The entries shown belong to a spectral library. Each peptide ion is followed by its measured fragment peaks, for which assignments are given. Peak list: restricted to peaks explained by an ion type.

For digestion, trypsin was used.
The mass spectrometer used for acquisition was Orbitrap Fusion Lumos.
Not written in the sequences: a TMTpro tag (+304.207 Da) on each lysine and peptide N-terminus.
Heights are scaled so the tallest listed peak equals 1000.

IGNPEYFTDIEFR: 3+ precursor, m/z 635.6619
• 120.081(103) (Imm-F)
• 136.075(177) (Imm-Y)
• 158.092(19) (y1-NH3)
• 175.119(50) (y1)
• 199.107(63) (int(PE-CO))
• 227.102(137) (int(PE))
• 249.123(12) (int(FT))
• 283.144(46) (int(YF-CO))
• 305.160(37) (y2-NH3)
• 311.139(21) (int(YF))
• 322.187(171) (y2)
• 364.149(24) (int(FTD))
• 390.166(27) (int(PEY))
• 390.303(39) (a1)
• 418.298(125) (b1)
• 451.229(36) (y3)
• 475.320(162) (b2)
• 527.214(16) (int(YFTD))
• 561.367(87) (a3)
• 564.313(238) (y4)
• 589.362(1000) (b3)
• 662.316(11) (y5-NH3)
• 679.340(137) (y5)
• 686.417(11) (b4)
• 762.379(12) (y6-H2O)
• 780.387(269) (y6)
• 787.462(45) (a5)
• 798.431(26) (b5-NH3)
• 815.457(279) (b5)
• 909.442(27) (y7-H2O)
• 927.455(306) (y7)
• 950.526(15) (a6)
• 961.497(12) (b6-NH3)
• 978.522(40) (b6)
• 1072.504(30) (y8-H2O)
• 1090.519(328) (y8)
• 1201.549(36) (y9-H2O)
• 1219.561(33) (y9)
Confidence: 99%

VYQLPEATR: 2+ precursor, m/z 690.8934
• 175.119(846) (y1)
• 298.138(180) (int(PEA))
• 305.213(534) (tag ion)
• 330.176(289) (y3-NH3)
• 347.203(607) (y3)
• 376.287(539) (a1)
• 404.282(822) (b1)
• 556.272(474) (y5-NH3)
• 567.345(534) (b2)
• 573.302(858) (y5)
• 686.381(206) (y6)
• 695.403(928) (b3)
• 780.493(249) (a4)
• 808.481(875) (b4)
• 814.440(278) (y7)
• 977.499(1000) (y8)
Confidence: 99%